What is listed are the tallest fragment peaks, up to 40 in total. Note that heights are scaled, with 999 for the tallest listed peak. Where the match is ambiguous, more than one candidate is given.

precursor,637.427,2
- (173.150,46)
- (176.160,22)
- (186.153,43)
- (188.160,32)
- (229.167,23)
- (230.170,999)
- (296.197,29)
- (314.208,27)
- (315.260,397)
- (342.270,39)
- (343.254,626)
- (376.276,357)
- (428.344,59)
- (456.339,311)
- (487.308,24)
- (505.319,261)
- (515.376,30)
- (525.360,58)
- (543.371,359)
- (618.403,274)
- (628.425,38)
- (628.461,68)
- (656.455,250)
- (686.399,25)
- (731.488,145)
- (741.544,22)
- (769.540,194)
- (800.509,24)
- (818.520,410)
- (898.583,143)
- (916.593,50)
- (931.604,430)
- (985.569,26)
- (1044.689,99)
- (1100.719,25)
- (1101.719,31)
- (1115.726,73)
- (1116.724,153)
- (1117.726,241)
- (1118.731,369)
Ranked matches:
1. (tmt)-IISLLEK(tmt) (prob. 0.50)
2. (tmt)-LLSLIEK(tmt) (prob. 0.20)
3. (tmt)-LISLIEK(tmt) (prob. 0.20)
4. (tmt)-ILSLLEK(tmt) (prob. 0.05)
I/L variants: identical fragment masses.
Precursor neutral mass: 1272.839 Da
Peak annotations (top candidate):
| m/z | ion |
|---|---|
| 230.170 | whole tag |
| 296.197 | int ISL-H2O |
| 314.208 | int ISL |
| 315.260 | a1 |
| 343.254 | b1 |
| 376.276 | y1 |
| 428.344 | a2 |
| 456.339 | b2 |
| 487.308 | y2-H2O |
| 505.319 | y2 |
| 515.376 | a3 |
| 525.360 | b3-H2O |
| 543.371 | b3 |
| 618.403 | y3 |
| 628.425 | prec-H2O++ |
| 628.461 | a4 |
| 656.455 | b4 |
| 731.488 | y4 |
| 741.544 | a5 |
| 769.540 | b5 |
| 800.509 | y5-H2O |
| 818.520 | y5 |
| 898.583 | b6 |
| 931.604 | y6 |

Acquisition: Taxonomy: Drosophila melanogaster. The sample: run type: fraction series; strain: w1118; material: thorax (skeletal muscle), male; mixed conditions: age 1 week and 8 weeks; fraction: 15. Enzymatic digestion was performed using trypsin. Instrument = Orbitrap Fusion; fragmentation = HCD.